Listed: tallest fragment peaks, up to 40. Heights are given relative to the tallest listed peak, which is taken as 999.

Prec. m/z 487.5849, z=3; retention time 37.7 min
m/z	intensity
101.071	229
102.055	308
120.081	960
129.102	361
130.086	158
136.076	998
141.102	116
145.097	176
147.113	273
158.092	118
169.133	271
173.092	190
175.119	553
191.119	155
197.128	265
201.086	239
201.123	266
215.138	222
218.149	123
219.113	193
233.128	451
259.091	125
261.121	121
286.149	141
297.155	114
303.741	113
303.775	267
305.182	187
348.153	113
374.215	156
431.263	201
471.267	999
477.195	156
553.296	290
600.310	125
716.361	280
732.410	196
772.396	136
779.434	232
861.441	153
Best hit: FAEEVITAEPAQR - confident, 99%
Elemental formula: C64H101N17O22; Calculated mass: 1459.7307 Da; Bonds covered: 8 of 12; Measured neutral mass: 1459.733 Da
Fragment assignments:
  101.07 Imm-Q
  102.06 Imm-E
  120.08 Imm-F
  158.09 y1-NH3
  175.12 y1
  191.12 a2
  219.11 b2
  286.15 y2-NH3
  297.16 internal PAQ
  348.15 b3
  374.22 y3
  471.27 y4
  477.20 b4
  600.31 y5
  772.40 y7
  861.44 b8

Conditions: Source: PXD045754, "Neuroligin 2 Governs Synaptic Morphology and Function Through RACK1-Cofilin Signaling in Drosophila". Taxon: Drosophila melanogaster. The sample: extract: affinity pull-down. Proteolysis: trypsin. Fragmentation: HCD; instrument: Q Exactive.